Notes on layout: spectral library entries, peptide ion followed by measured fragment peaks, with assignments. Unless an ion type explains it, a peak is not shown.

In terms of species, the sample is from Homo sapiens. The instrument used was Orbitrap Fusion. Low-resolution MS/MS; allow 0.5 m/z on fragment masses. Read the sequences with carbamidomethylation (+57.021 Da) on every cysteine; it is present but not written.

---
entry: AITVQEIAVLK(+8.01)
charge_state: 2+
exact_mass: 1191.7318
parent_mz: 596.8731
mz: [137.1, 155.0, 157.0, 185.0, 268.1, 286.1, 367.2, 438.2, 551.4, 624.3, 642.3, 680.4, 681.4, 790.4, 791.4, 792.3, 808.5, 809.4, 907.5, 908.5, 1008.5, 1009.5]
relInt: [14.8, 24.1, 100.0, 55.1, 53.5, 26.1, 19.1, 24.9, 16.1, 7.2, 10.9, 21.7, 10.7, 10.6, 19.6, 11.1, 42.4, 20.1, 19.0, 10.2, 42.1, 19.9]
annotation: ["y1-18", "y1", "a2", "b2", "y2", "b3", "y3", "y4", "y5", "b6-18", "b6", "y6", "y6 13C", "y7-18", "y7-17", "y7-17 13C", "y7", "y7 13C", "y8", "y8 13C", "y9", "y9 13C"]
Estimated confidence: firm

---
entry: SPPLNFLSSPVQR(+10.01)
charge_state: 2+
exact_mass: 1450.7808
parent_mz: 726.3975
mz: [157.0, 167.1, 185.1, 264.0, 282.1, 313.0, 472.2, 491.2, 509.4, 596.3, 597.5, 634.5, 683.2, 796.4, 797.4, 943.5, 944.4, 1039.5, 1057.5, 1058.5, 1170.6, 1171.6, 1267.6, 1268.6]
relInt: [70.6, 8.0, 47.0, 12.2, 19.1, 6.2, 7.2, 6.5, 21.7, 12.2, 6.1, 10.3, 100.0, 33.8, 12.4, 37.1, 17.7, 6.7, 49.2, 18.6, 23.2, 10.1, 88.1, 60.1]
annotation: ["a2", "b2-18 or y1-18", "y1", "b3-18", "b3", "y2", "y8^2", "b5-18", "y4 or b5", "y5", "y5 13C", "y11^2", "y6 or y12^2", "y7", "y7 13C", "y8", "y8 13C", "y9-18", "y9", "y9 13C", "y10", "y10 13C", "y11", "y11 13C"]
Estimated confidence: firm